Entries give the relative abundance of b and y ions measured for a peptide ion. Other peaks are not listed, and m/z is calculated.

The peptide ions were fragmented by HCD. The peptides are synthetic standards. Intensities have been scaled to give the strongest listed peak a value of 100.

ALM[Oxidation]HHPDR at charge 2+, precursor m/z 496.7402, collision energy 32
175.119 -- 61 (y1)
185.128 -- 21 (b2)
235.115 -- 2 (b4(2+))
262.632 -- 3 (y4(2+))
290.146 -- 8 (y2)
331.162 -- 23 (y5(2+))
332.164 -- 7 (b3)
387.199 -- 100 (y3)
404.680 -- 24 (y6(2+))
409.684 -- 2 (b7(2+))
461.222 -- 7 (y7(2+))
469.223 -- 11 (b4)
524.258 -- 68 (y4)
606.282 -- 14 (b5)
661.316 -- 49 (y5)
703.334 -- 1 (b6)
808.352 -- 17 (y6)
818.361 -- 2 (b7)

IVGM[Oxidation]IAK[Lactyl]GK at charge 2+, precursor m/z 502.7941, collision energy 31
147.113 -- 55 (y1)
204.134 -- 8 (y2)
213.160 -- 37 (b2)
270.181 -- 14 (b3)
368.207 -- 5 (y6(2+))
396.718 -- 5 (y7(2+))
404.250 -- 18 (y3)
417.217 -- 7 (b4)
429.741 -- 1 (b8(2+))
446.252 -- 11 (y8(2+))
475.287 -- 34 (y4)
530.301 -- 2 (b5)
588.372 -- 24 (y5)
735.407 -- 8 (y6)
792.428 -- 100 (y7)
891.497 -- 21 (y8)

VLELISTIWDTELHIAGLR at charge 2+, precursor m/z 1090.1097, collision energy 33
175.119 -- 25 (y1)
213.160 -- 5 (b2)
288.203 -- 3 (y2)
342.202 -- 100 (b3)
455.286 -- 76 (b4)
568.370 -- 22 (b5)
712.388 -- 2 (y12(2+))
806.428 -- 4 (y14(2+))
862.970 -- 4 (y15(2+))
1423.769 -- 6 (y12)
1524.817 -- 56 (y13)
1611.849 -- 22 (y14)
1724.933 -- 10 (y15)
1838.017 -- 5 (y16)

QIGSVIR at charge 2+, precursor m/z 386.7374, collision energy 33
175.119 -- 100 (y1)
242.150 -- 28 (b2)
288.203 -- 21 (y2)
387.271 -- 42 (y3)

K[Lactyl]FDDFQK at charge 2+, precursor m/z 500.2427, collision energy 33
147.113 -- 74 (y1)
275.171 -- 20 (y2)
348.192 -- 18 (b2)
422.240 -- 19 (y3)
463.219 -- 17 (b3)
537.267 -- 22 (y4)
578.246 -- 32 (b4)
652.294 -- 72 (y5)
799.362 -- 100 (y6)

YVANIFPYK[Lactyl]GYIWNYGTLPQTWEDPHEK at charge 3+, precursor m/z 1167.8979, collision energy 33
147.113 -- 14 (y1)
263.139 -- 34 (b2)
313.151 -- 6 (y5(2+))
334.176 -- 12 (b3)
413.214 -- 15 (y3)
448.219 -- 18 (b4)
510.267 -- 100 (y4)
561.303 -- 9 (b5)
625.294 -- 10 (y5)
1041.464 -- 13 (y8)
1266.575 -- 43 (y10)
1537.728 -- 8 (y13)

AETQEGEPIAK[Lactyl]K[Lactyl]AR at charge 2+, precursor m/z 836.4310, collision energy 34
175.119 -- 12 (y1)
201.087 -- 15 (b2)
246.156 -- 4 (y2)
302.135 -- 3 (b3)
430.193 -- 2 (b4)
446.272 -- 9 (y3)
464.285 -- 4 (y7(2+))
559.236 -- 3 (b5)
646.388 -- 7 (y4)
717.425 -- 17 (y5)
830.509 -- 4 (y6)
927.562 -- 100 (y7)
1056.605 -- 8 (y8)
1113.626 -- 50 (y9)
1242.669 -- 26 (y10)
1370.727 -- 3 (y11)
1471.775 -- 1 (y12)

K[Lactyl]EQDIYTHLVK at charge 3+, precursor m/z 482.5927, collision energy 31
147.113 -- 100 (y1)
246.181 -- 14 (y2)
248.666 -- 6 (y4(2+))
287.129 -- 6 (b4(2+))
299.190 -- 13 (y5(2+))
330.166 -- 30 (b2)
359.265 -- 20 (y3)
380.721 -- 11 (y6(2+))
425.203 -- 1 (b6(2+))
458.225 -- 33 (b3)
494.777 -- 5 (y8(2+))
496.324 -- 30 (y4)
544.256 -- 12 (b8(2+))
558.806 -- 2 (y9(2+))
573.251 -- 52 (b4)
597.372 -- 35 (y5)
600.798 -- 4 (b9(2+))
623.327 -- 13 (y10(2+))
650.333 -- 3 (b10(2+))
686.336 -- 9 (b5)
760.435 -- 42 (y6)
849.399 -- 8 (b6)
873.519 -- 2 (y7)
950.447 -- 1 (b7)
988.546 -- 2 (y8)

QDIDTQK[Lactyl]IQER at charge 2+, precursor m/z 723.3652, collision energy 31
175.119 -- 49 (y1)
244.093 -- 76 (b2)
304.162 -- 21 (y2)
357.177 -- 27 (b3)
432.220 -- 71 (y3)
437.243 -- 4 (y6(2+))
472.204 -- 8 (b4)
545.304 -- 78 (y4)
573.251 -- 5 (b5)
601.822 -- 2 (y9(2+))
659.336 -- 9 (y10(2+))
701.310 -- 2 (b6)
745.420 -- 67 (y5)
873.479 -- 46 (y6)
974.527 -- 58 (y7)
1089.553 -- 100 (y8)
1142.569 -- 3 (b9)
1202.638 -- 54 (y9)
1271.611 -- 1 (b10)
1317.664 -- 16 (y10)

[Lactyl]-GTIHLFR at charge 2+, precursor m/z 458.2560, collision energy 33
130.050 -- 2 (b1)
175.119 -- 25 (y1)
231.098 -- 15 (b2)
286.669 -- 57 (y4(2+))
322.187 -- 24 (y2)
343.211 -- 8 (y5(2+))
344.182 -- 1 (b3)
393.735 -- 2 (y6(2+))
435.271 -- 53 (y3)
481.241 -- 10 (b4)
572.330 -- 100 (y4)
594.325 -- 2 (b5)
685.414 -- 19 (y5)
786.462 -- 4 (y6)

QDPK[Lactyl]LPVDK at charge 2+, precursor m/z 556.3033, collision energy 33
147.113 -- 69 (y1)
244.093 -- 11 (b2)
262.140 -- 22 (y2)
286.176 -- 10 (y5(2+))
341.146 -- 100 (b3)
541.262 -- 55 (b4)
654.346 -- 28 (b5)
751.398 -- 76 (b6)

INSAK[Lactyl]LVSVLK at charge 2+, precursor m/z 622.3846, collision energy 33
147.113 -- 49 (y1)
228.134 -- 59 (b2)
260.197 -- 37 (y2)
315.166 -- 25 (b3)
359.265 -- 14 (y3)
429.787 -- 13 (y7(2+))
446.297 -- 56 (y4)
545.366 -- 41 (y5)
586.320 -- 15 (b5)
658.450 -- 73 (y6)
858.566 -- 59 (y7)
929.603 -- 40 (y8)
1016.635 -- 100 (y9)
1130.678 -- 38 (y10)